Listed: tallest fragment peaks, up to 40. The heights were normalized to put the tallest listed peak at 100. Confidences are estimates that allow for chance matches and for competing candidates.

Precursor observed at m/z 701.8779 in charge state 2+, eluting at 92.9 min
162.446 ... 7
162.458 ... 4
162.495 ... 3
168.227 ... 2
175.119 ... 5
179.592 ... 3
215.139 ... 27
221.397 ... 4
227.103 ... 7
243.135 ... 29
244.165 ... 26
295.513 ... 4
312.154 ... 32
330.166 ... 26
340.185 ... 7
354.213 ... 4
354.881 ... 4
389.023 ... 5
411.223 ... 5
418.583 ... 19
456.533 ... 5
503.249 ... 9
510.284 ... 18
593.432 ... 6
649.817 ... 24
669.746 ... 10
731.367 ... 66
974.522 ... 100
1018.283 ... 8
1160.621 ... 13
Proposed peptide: IESVPEIYIDPK (0.90)
Mods: none
Molecular formula: C65H103N13O21
Calculated monoisotopic mass: 1401.7391 Da
Mass error: +1.5 ppm
Backbone bonds with an ion: 4 of 11
Neutral mass: 1401.741 Da
Stretches of unproven order: I1-E2, P5-D10, P11-K12
Fragment matches: {"244.165": "y2", "974.522": "y8", "1160.621": "y10", "243.135": "b2", "330.166": "b3", "312.154": "b3-H2O", "411.223": "b4-H2O", "215.139": "a2", "227.103": "internal PE", "340.185": "internal PEI", "503.249": "internal PEIY", "731.367": "internal PEIYID"}

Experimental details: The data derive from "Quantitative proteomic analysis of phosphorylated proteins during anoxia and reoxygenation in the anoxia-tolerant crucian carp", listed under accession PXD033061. organism=Carassius carassius. Recorded for this sample: material: brain; extract: phosphopeptides (TiO2 enrichment). The protease used was trypsin. The instrument used was Q Exactive.